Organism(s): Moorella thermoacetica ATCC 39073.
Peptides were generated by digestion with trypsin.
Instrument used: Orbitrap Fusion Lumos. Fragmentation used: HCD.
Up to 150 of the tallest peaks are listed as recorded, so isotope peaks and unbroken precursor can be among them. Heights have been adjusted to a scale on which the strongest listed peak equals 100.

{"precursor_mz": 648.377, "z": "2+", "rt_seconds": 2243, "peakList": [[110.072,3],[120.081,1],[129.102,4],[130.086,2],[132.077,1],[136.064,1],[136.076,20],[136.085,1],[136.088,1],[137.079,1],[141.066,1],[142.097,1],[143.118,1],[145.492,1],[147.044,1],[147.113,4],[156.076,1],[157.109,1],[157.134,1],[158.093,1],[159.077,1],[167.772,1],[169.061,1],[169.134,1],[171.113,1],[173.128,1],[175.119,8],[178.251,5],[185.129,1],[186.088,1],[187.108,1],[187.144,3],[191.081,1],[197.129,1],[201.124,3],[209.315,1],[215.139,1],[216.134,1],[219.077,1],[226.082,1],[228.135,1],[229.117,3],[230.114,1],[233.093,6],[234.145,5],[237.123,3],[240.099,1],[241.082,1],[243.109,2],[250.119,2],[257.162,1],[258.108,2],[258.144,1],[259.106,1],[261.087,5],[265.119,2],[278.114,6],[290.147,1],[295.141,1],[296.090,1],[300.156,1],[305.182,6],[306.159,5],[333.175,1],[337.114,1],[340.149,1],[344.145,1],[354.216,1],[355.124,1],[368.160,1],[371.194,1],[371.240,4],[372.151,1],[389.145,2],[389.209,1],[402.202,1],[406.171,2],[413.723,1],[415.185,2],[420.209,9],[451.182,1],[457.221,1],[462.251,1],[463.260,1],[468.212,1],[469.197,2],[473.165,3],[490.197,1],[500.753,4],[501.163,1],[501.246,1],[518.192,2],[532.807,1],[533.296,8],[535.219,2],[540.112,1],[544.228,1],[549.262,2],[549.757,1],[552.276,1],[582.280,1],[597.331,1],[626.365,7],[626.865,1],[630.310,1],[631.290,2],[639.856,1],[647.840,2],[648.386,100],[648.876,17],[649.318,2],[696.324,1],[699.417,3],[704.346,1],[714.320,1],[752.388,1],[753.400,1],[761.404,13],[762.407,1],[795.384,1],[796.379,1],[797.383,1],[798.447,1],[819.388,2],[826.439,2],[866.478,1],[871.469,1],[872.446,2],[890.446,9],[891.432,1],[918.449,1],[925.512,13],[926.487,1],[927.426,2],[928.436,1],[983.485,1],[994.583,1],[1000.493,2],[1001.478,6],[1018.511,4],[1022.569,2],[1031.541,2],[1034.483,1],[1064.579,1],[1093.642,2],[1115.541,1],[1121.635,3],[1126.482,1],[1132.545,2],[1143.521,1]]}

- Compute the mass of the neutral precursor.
  1294.739 Da = 2 × (m/z − 1.00728).

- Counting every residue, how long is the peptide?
  Peptide length = 12 residues.

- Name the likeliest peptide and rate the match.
  TLRPEGTAPVVR, probability 0.99

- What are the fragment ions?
  157.109 = y1-H2O; 158.093 = y1-NH3; 175.119 = y1; 187.144 = a2; 197.129 = b2-H2O; 215.139 = b2; 257.162 = y2-NH3; 354.216 = b3-NH3; 371.240 = b3; 413.723 = b8(2+); 462.251 = b9(2+); 463.260 = y9(2+); 597.331 = b5; 699.417 = y7; 798.447 = a8; 826.439 = b8; 925.512 = y9; 1022.569 = b10; 1064.579 = y10-NH3; 1093.642 = a11; 1121.635 = b11

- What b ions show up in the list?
  b2, b3, b5, b8, b9, b10 and b11.